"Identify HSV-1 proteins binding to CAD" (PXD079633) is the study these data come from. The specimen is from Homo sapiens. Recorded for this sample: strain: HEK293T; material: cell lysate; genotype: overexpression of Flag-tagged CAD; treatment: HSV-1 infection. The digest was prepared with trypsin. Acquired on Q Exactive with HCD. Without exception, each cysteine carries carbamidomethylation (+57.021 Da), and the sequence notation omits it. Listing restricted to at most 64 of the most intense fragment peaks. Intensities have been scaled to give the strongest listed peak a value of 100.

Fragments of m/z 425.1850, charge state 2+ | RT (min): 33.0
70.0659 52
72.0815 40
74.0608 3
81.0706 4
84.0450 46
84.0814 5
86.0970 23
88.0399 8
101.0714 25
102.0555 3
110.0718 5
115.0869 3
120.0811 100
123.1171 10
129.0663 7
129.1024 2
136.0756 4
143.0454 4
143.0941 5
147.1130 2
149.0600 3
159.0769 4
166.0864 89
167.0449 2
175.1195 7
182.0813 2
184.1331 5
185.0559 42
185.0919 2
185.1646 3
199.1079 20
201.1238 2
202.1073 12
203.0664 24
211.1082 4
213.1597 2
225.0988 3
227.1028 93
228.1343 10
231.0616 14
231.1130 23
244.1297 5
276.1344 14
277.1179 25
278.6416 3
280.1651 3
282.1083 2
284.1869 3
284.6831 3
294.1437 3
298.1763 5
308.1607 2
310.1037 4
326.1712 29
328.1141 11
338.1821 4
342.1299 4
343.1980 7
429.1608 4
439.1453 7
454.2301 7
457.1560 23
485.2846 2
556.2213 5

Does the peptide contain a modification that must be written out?
No, none.

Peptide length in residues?
Length: 7 residues.

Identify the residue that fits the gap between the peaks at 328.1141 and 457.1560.
The distance between the peaks is 129.0419, which fits the residue mass of glutamate (E), 129.0426.

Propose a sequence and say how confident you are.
{"DDPEVQF": "95%"}

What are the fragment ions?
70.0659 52 immonium P
72.0815 40 immonium V
74.0608 3 unassigned
81.0706 4 unassigned
84.0450 46 immonium E-H2O
84.0814 5 unassigned
86.0970 23 unassigned
88.0399 8 a1
101.0714 25 immonium Q
102.0555 3 immonium E
110.0718 5 unassigned
115.0869 3 unassigned
120.0811 100 immonium F
123.1171 10 unassigned
129.0663 7 unassigned
129.1024 2 unassigned
136.0756 4 unassigned
143.0454 4 unassigned
143.0941 5 unassigned
147.1130 2 unassigned
149.0600 3 unassigned
159.0769 4 unassigned
166.0864 89 y1
167.0449 2 unassigned
175.1195 7 unassigned
182.0813 2 unassigned
184.1331 5 unassigned
185.0559 42 unassigned
185.0919 2 unassigned
185.1646 3 unassigned
199.1079 20 internal PE-CO
201.1238 2 unassigned
202.1073 12 unassigned
203.0664 24 a2
211.1082 4 unassigned
213.1597 2 unassigned
225.0988 3 unassigned
227.1028 93 internal PE
228.1343 10 internal VQ
231.0616 14 b2
231.1130 23 unassigned
244.1297 5 unassigned
276.1344 14 y2-H2O
277.1179 25 y2-NH3
278.6416 3 unassigned
280.1651 3 unassigned
282.1083 2 unassigned
284.1869 3 unassigned
284.6831 3 unassigned
294.1437 3 y2
298.1763 5 unassigned
308.1607 2 internal PEV-H2O
310.1037 4 b3-H2O
326.1712 29 internal PEV
328.1141 11 b3
338.1821 4 unassigned
342.1299 4 internal DPE
343.1980 7 unassigned
429.1608 4 a4
439.1453 7 b4-H2O
454.2301 7 internal PEVQ
457.1560 23 b4
485.2846 2 unassigned
556.2213 5 b5

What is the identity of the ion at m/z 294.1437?
m/z 294.1437 is due to y2, that is, the last 2 residues (QF), charge 1+.